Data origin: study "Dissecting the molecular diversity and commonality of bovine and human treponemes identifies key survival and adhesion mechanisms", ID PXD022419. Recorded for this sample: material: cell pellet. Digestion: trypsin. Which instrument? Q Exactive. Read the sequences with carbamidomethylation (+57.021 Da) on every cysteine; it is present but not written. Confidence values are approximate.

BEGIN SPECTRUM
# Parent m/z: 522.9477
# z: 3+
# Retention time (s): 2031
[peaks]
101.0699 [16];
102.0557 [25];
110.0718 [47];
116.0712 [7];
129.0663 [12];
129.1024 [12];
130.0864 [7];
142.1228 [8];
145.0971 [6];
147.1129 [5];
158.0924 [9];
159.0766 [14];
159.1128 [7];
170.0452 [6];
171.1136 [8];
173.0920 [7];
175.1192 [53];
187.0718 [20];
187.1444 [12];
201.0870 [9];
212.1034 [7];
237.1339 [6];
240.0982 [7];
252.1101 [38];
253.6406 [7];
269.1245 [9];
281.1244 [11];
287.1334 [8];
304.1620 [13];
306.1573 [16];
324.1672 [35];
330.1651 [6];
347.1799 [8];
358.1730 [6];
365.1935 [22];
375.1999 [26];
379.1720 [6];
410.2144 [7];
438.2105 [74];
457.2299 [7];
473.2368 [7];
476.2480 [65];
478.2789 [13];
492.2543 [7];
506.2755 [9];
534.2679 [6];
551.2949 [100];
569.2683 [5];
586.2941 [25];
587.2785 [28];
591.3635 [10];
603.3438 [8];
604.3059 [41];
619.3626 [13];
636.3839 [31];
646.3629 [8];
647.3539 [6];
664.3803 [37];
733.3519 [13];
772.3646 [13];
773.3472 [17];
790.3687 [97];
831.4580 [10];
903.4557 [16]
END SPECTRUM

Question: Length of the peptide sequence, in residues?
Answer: Number of residues: 14.

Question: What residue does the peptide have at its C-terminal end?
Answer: Arginine (R).

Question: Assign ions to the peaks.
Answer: 551.29 = b5, 790.37 = y7, 438.21 = b4, 476.25 = y4, 175.12 = y1, 110.07 = imm H, 604.31 = y5, 252.11 = int. HN, 664.38 = b6, 324.17 = b3, 636.38 = a6, 587.28 = y5-NH3, 375.20 = y3, 586.29 = y5-H2O, 102.06 = imm E, 365.19 = int. HNL, 187.07 = int. GE, 773.35 = y7-NH3, 903.46 = y8, 101.07 = imm Q, 306.16 = b3-H2O, 159.08 = int. GE-CO, 304.16 = y2, 733.35 = y6, 772.36 = y7-H2O, 478.28 = int. HNLI, 158.09 = y1-NH3, 201.09 = int. AE, 287.13 = y2-NH3, 646.36 = b6-H2O, 171.11 = int. IG, 173.09 = int. TA, 159.11 = a2, 410.21 = a4, 647.35 = b6-NH3, 237.13 = int. VH, 534.27 = b5-NH3, 145.10 = int. TA-CO, 358.17 = y3-NH3

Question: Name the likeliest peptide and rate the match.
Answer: SVHNLIIGEQTAER [secure]

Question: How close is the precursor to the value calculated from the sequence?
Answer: Error +3.3 ppm vs. calculated m/z 522.9460.

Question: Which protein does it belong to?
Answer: Cell shape-determining protein MreB (mreB, A0A0B7GWY9, Treponema phagedenis), residues 197 to 210 (other genes whose proteins hold it: 1).